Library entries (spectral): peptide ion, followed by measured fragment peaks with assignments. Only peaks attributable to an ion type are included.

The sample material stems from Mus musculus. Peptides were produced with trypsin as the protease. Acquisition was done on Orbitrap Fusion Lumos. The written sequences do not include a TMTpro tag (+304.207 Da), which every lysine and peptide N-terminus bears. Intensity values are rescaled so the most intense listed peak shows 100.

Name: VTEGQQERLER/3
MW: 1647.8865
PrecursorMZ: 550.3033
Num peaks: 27
112.087 8 imm(R-NH3)
175.119 100 y1
186.087 10 GQ internal
231.097 7 TE internal
304.161 14 y2
305.214 34 whole tag
376.287 10 a1
404.282 49 b1
417.245 25 y3
487.319 15 b2-H2O
505.330 29 b2
556.319 16 y4-NH3
573.346 31 y4
606.375 6 a3
634.371 34 b3
685.360 26 y5-NH3
691.392 22 b4
813.419 29 y6-NH3
819.451 12 b5
941.473 9 y7-NH3
998.498 31 y8-NH3
1015.526 90 y8
1076.549 6 b7
1127.538 18 y9-NH3
1228.585 57 y10-NH3
1232.653 11 b8
1245.614 34 y10
How sure: firm

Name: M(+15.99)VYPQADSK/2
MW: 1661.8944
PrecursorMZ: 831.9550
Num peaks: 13
305.214 41 whole tag
433.310 28 y1-H2O
451.319 31 y1
452.251 40 b1
487.319 33 b2-CH4SO
538.352 50 y2
551.318 27 b2
650.382 60 b3-CH4SO
653.380 30 y3
714.378 33 b3
823.438 16 parent-NH3++
949.527 100 y6
1211.653 19 y8
How sure: firm